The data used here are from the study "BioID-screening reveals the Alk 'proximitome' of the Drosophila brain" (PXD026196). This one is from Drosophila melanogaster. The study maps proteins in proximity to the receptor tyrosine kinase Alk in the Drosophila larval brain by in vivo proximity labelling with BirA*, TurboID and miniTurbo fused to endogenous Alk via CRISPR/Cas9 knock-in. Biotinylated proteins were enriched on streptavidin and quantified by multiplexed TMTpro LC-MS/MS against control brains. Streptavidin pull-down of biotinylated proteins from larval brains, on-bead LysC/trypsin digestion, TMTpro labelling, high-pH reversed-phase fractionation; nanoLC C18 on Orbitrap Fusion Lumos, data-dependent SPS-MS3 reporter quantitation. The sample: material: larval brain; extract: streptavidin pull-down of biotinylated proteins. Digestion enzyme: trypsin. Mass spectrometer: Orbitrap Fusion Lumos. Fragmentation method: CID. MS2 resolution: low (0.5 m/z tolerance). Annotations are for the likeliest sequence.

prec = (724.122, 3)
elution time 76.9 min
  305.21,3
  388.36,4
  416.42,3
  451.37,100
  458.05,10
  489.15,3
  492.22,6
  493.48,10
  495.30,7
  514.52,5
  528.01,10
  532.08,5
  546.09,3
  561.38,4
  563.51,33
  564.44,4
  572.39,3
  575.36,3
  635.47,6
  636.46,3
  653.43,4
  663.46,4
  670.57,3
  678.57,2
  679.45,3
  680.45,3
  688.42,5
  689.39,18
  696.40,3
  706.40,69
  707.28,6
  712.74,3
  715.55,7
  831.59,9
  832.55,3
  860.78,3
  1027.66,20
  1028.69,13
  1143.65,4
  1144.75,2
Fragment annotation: 451.37 (y1), 635.47 (y3), 831.59 (y5), 416.42 (y5++), 1027.66 (y7), 514.52 (y7++), 678.57 (y11++), 458.05 (b7++), 493.48 (b8++), 1143.65 (b10), 572.39 (b10++), 860.78 (b16++), 528.01 (b9-H2O++), 563.51 (b10-H2O++), 832.55 (y5 iso1), 1028.69 (y7 iso1), 1144.75 (b10 iso1)
Candidates:
#1 [TMTpro]-TAAPVAVASAPVPVLAK[TMTpro] (90%)
Elemental formula: C88[13C]14H174N20[15N]4O26; Monoisotopic mass: 2169.3382 Da; Bonds covered: 7 of 16; Protein match: Ccp84Ae (Ccp84Ae, O97062); Location: 22-38; Precursor neutral mass: 2169.344 Da